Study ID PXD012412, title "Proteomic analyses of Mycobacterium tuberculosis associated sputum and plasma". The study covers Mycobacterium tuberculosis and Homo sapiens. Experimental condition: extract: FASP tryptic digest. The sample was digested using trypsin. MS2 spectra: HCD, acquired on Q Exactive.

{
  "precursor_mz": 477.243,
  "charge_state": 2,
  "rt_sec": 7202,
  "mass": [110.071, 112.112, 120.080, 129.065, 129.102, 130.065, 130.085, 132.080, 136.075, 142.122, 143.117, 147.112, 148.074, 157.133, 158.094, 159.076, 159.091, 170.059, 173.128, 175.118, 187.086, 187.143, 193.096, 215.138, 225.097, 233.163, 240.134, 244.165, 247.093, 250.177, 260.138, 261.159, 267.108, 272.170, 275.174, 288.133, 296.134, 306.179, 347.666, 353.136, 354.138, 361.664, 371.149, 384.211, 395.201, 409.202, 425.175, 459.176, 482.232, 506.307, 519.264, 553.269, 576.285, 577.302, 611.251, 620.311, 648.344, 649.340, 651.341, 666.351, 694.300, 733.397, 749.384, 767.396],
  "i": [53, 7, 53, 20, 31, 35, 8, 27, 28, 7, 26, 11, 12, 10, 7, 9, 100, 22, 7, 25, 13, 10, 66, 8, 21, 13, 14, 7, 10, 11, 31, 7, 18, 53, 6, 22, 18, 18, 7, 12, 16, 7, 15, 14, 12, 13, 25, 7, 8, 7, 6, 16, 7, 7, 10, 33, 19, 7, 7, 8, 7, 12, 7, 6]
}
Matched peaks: y1 (147.112); y5 (648.344); y6 (749.384); y1-H2O (129.102); y1-NH3 (130.085); y7-NH3++ (395.201); b2-H2O (187.086); b3-H2O (288.133); Imm-F (120.080)
Possible peptides:
  FGTICREK (50%)
  WTAHWPR (5%)
Another sequence also explains some of the peaks.
Neutral mass: 952.471 Da